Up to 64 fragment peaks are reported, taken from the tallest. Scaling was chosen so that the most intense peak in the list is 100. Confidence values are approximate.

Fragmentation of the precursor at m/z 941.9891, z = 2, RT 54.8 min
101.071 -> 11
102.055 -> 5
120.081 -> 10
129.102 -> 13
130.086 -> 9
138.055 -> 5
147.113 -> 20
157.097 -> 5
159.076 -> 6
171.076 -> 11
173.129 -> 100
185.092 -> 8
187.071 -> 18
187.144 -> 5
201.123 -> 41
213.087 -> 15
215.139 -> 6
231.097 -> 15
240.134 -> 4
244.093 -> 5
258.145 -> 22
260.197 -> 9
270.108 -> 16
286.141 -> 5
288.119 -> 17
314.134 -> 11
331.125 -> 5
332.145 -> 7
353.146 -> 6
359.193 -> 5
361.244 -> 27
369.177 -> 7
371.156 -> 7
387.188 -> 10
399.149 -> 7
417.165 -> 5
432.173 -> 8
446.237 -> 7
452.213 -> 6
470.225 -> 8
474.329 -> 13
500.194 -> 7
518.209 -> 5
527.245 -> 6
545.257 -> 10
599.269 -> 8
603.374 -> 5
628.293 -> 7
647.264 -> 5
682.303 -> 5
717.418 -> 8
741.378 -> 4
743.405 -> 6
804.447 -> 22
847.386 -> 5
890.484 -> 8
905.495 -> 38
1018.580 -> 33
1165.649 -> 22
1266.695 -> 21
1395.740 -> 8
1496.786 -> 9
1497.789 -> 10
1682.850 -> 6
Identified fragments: 102.055: immonium E, 120.081: immonium F, 129.102: y1-H2O+, 130.086: y1-NH3+, 147.113: y1+, 157.097: internal VG, 159.076: internal GE-CO, 173.129: a2+, 187.071: internal GE, 187.144: internal LT-CO, 201.123: b2+, 213.087: internal ET-H2O, 215.139: internal LT, 231.097: internal ET, 240.134: b3-H2O+, 244.093: internal NE, 258.145: b3+, 260.197: y2+, 270.108: internal GET-H2O, 286.141: internal VGE, 288.119: internal GET, 314.134: internal TET-H2O, 331.125: internal SNE, 332.145: internal TET, 359.193: a4+, 361.244: y3+, 369.177: b4-H2O+, 387.188: b4+, 417.165: internal GETE, 432.173: internal TSNE, 470.225: b5-H2O+, 474.329: y4+, 599.269: b6-H2O+, 603.374: y5+, 717.418: y6+, 804.447: y7+, 847.386: b8-H2O+, 905.495: y8+, 1018.580: y9+, 1165.649: y10+, 1266.695: y11+, 1395.740: y12+, 1496.786: y13+, 1497.789: y13+ M+1, 1682.850: y15+
Sequences that fit:
* TVGETETFLTSNEITIK [high]
Intensity explained: 83%; Source protein: RNA helicase (DmRH5, Q8MZI3); Taxon: Drosophila melanogaster; Precursor neutral mass: 1881.964 Da; Residues whose order the peaks leave open: T1-V2

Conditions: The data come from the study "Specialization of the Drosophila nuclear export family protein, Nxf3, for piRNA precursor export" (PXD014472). The sample was prepared from Drosophila melanogaster. Conditions of this sample: strain: w1118; material: ovary; genotype: wild type (control); time: 3-5 days old; treatment: Nxf3 immunoprecipitation; extract: anti-Nxf3 immunoprecipitate, on-bead trypsin digest. The digest was prepared with trypsin. Mass spectrometer: Q Exactive HF. Fragmentation method: HCD.